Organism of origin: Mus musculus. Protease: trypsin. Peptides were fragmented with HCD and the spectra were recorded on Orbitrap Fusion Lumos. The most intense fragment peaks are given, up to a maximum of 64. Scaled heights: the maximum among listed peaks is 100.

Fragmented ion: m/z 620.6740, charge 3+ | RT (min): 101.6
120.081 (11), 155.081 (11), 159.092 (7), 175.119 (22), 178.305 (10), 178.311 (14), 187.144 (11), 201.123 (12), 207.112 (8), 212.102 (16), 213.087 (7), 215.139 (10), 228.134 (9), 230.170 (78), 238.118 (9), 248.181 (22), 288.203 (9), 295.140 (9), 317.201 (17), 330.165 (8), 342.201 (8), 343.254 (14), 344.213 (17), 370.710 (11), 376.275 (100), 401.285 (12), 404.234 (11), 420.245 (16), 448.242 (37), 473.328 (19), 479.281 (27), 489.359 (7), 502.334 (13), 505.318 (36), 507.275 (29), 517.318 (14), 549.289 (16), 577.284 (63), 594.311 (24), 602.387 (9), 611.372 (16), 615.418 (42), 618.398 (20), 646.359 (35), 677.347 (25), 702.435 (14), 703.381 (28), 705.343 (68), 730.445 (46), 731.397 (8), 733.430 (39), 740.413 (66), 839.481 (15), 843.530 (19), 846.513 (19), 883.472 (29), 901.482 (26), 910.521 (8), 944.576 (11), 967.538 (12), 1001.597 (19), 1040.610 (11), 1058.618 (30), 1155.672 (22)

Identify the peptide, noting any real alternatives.
  [TMT6plex]-SMEQPGGTLDLTLIR: 0.99

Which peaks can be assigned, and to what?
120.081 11 none
155.081 11 none
159.092 7 none
175.119 22 y1
178.305 10 none
178.311 14 none
187.144 11 none
201.123 12 none
207.112 8 none
212.102 16 int PGG
213.087 7 none
215.139 10 none
228.134 9 none
230.170 78 cleaved tag
238.118 9 none
248.181 22 none
288.203 9 y2
295.140 9 none
317.201 17 b1
330.165 8 int TLD
342.201 8 int LDL
343.254 14 none
344.213 17 none
370.710 11 none
376.275 100 none
401.285 12 y3
404.234 11 none
420.245 16 a2
448.242 37 b2
473.328 19 none
479.281 27 none
489.359 7 none
502.334 13 y4
505.318 36 none
507.275 29 none
517.318 14 none
549.289 16 a3
577.284 63 b3
594.311 24 none
602.387 9 none
611.372 16 none
615.418 42 y5
618.398 20 none
646.359 35 none
677.347 25 a4
702.435 14 none
703.381 28 none
705.343 68 b4
730.445 46 y6
731.397 8 none
733.430 39 none
740.413 66 none
839.481 15 none
843.530 19 y7
846.513 19 none
883.472 29 none
901.482 26 none
910.521 8 none
944.576 11 y8
967.538 12 none
1001.597 19 y9
1040.610 11 y10-H2O
1058.618 30 y10
1155.672 22 y11

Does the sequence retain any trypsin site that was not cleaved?
Zero missed sites.

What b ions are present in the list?
b1, b2, b3 and b4.